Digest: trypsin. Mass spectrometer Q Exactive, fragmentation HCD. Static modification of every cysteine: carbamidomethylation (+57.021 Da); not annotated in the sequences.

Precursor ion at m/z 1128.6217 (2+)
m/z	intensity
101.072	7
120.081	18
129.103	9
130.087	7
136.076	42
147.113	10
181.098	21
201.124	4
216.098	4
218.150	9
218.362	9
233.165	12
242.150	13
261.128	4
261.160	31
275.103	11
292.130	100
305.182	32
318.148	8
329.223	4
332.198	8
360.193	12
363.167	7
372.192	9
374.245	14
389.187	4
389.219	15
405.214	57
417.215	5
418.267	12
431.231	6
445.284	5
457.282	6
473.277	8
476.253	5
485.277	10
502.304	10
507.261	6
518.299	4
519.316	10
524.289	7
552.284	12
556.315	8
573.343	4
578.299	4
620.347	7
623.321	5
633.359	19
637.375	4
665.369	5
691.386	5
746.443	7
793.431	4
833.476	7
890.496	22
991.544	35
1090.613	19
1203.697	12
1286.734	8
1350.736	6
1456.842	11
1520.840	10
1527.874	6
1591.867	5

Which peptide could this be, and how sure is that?
  YQLFLAGLM(ox)LVTGSINTLSAK (high)

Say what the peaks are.
147.113 y1+; 218.150 y2+; 305.182 y3+; 418.267 y4+; 519.316 y5+; 633.359 y6+; 746.443 y7+; 833.476 y8+; 890.496 y9+; 991.544 y10+; 1090.613 y11+; 1203.697 y12+; 1350.736 y13+; 1520.840 y15+; 1591.867 y16+; 292.130 b2+; 405.214 b3+; 552.284 b4+; 665.369 b5+; 793.431 b7+; 129.103 y1-H2O+; 130.087 y1-NH3+; 201.124 y2-NH3+; 1286.734 y13-CH4SO+; 1456.842 y15-CH4SO+; 1527.874 y16-CH4SO+; 275.103 b2-NH3+; 524.289 a4+; 637.375 a5+; 216.098 NT internal; 233.165 LF-CO internal; 242.150 QL internal; 261.128 LM(ox) internal; 261.160 LF internal; 318.148 GLM(ox) internal; 332.198 FLA internal; 374.245 LFL internal; 389.187 AGLM(ox) internal; 389.219 QLF internal; 431.231 GLM(ox)L internal; 445.284 LFLA internal; 502.304 QLFL internal; 101.072 immonium Q; 120.081 immonium F; 136.076 immonium Y

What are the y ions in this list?
y1, y2, y3, y4, y5, y6, y7, y8, y9, y10, y11, y12, y13, y15 and y16.